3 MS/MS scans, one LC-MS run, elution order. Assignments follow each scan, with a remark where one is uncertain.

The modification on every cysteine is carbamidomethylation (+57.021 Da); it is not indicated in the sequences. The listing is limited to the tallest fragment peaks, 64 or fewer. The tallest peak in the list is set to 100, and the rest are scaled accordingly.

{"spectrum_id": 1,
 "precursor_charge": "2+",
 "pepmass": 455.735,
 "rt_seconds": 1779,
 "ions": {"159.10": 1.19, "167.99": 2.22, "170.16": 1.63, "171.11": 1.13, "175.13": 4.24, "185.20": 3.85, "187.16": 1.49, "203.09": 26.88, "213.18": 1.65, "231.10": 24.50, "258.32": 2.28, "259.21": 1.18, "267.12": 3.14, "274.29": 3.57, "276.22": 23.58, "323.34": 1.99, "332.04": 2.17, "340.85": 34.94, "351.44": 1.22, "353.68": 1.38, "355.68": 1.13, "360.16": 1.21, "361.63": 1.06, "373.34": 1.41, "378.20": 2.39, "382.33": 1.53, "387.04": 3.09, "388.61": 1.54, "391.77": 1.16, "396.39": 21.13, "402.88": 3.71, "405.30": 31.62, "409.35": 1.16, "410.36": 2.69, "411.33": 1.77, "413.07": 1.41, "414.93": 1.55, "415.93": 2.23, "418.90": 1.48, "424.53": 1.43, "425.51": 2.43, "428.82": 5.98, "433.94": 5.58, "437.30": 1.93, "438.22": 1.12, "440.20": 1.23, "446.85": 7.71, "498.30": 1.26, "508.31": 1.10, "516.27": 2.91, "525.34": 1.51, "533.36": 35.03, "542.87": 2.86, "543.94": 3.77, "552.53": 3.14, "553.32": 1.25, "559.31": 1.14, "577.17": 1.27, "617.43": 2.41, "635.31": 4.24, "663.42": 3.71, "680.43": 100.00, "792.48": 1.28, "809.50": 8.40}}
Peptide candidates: no reliable match

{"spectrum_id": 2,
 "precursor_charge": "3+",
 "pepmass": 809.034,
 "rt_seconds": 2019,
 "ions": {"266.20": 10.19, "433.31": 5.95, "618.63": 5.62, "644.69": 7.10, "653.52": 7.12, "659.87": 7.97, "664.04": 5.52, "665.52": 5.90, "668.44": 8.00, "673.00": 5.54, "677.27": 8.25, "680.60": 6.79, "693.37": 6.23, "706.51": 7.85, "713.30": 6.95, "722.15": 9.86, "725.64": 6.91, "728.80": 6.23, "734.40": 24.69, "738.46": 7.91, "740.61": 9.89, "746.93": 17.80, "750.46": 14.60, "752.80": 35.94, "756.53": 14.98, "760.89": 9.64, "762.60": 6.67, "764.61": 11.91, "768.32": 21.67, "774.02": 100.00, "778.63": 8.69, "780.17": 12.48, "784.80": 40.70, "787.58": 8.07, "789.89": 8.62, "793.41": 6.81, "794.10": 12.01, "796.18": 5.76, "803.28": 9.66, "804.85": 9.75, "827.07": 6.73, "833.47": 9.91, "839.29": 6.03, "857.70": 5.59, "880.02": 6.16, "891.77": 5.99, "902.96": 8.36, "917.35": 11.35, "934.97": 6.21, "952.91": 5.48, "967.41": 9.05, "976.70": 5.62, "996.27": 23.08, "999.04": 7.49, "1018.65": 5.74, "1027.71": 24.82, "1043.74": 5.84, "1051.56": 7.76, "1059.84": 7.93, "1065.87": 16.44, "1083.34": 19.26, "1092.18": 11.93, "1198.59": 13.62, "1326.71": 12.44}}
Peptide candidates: no confident match

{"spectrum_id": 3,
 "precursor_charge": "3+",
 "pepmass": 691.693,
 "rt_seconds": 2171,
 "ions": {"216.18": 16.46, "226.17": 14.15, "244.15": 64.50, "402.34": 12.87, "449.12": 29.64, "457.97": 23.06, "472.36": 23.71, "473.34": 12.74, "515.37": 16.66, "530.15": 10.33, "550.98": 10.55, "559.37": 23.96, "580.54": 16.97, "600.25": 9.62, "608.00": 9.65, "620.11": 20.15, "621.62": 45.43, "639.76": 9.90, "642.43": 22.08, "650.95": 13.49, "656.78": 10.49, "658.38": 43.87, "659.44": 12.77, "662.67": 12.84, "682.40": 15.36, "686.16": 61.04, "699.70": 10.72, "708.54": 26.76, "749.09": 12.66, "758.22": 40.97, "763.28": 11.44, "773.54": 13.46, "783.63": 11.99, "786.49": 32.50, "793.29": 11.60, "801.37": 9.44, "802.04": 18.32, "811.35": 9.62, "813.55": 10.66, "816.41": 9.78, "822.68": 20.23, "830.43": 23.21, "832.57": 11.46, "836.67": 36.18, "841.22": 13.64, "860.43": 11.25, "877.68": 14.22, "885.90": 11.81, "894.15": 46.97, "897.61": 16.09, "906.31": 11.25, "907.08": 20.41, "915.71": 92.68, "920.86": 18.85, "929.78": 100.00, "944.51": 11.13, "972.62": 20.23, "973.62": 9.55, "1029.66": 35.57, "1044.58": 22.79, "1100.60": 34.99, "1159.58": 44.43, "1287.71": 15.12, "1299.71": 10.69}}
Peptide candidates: no reliable match

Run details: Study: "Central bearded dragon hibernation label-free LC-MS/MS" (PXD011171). Sample from Pogona vitticeps. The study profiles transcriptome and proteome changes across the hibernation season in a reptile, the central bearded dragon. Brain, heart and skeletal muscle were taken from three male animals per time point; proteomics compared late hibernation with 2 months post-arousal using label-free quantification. Cleavage enzyme: trypsin. Data were collected on Orbitrap Fusion Lumos. Fragment masses are of low resolution, good to about 0.5 m/z.